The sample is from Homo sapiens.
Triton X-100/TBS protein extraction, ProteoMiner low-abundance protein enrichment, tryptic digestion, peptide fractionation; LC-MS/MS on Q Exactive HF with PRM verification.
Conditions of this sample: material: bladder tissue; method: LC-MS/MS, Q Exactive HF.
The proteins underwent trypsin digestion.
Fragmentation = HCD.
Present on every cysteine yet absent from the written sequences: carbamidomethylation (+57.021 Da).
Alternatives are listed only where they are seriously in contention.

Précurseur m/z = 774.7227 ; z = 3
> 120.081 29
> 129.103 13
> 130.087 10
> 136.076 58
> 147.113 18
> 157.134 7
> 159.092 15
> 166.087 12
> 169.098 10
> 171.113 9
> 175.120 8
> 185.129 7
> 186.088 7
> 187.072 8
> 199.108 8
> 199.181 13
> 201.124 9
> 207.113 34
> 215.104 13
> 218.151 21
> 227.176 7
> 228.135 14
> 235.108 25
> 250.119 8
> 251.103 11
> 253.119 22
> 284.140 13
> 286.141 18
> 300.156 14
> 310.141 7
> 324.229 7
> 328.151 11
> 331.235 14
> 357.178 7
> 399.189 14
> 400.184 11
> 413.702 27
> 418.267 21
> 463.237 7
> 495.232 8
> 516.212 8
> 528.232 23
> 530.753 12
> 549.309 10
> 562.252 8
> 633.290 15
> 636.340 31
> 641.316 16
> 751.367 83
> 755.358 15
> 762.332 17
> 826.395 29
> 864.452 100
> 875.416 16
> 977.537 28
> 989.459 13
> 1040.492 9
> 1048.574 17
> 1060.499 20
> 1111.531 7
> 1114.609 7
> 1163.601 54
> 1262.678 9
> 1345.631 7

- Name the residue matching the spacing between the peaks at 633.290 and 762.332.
  Between the peaks lies a gap of 129.042, matching glutamine (Q) with deamidation, for which the residue mass is 129.043.

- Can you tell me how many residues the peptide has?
  22 residues long.

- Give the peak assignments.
  129.103 -> y1-H2O+; 130.087 -> y1-NH3+; 136.076 -> Imm-Y; 147.113 -> y1+; 157.134 -> int(AL-CO); 169.098 -> int(AP); 171.113 -> int(AV); 185.129 -> int(AL); 186.088 -> int(NA); 187.072 -> int(DA); 199.108 -> int(PT); 199.181 -> int(LI-CO); 201.124 -> y2-NH3+; 207.113 -> a2+; 215.104 -> int(VD); 218.151 -> y2+; 227.176 -> int(LI); 228.135 -> int(LN); 235.108 -> b2+; 286.141 -> int(AVD); 300.156 -> int(DAL); 310.141 -> int(PTE-H2O); 328.151 -> int(PTE); 331.235 -> y3+; 357.178 -> int(Q(+0.98)LN); 399.189 -> int(APTE); 400.184 -> int(NAVD); 418.267 -> y4+; 528.232 -> int(PTEAQ(+0.98)); 549.309 -> y5+; 562.252 -> b5+; 633.290 -> b6+; 636.340 -> y6+; 641.316 -> int(PTEAQ(+0.98)L); 751.367 -> y7+; 762.332 -> b7+; 864.452 -> y8+; 875.416 -> b8+; 977.537 -> y9+; 989.459 -> b9+; 1048.574 -> y10+; 1060.499 -> b10+; 1163.601 -> y11+; 1262.678 -> y12+; 1345.631 -> b13+

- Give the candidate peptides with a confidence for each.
  1) YAPTEAQ(+0.98)LNAVDALIDSMSLAK: 0.98

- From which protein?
  X-ray repair cross-complementing protein 5 (XRCC5, P13010), residues 444 to 465.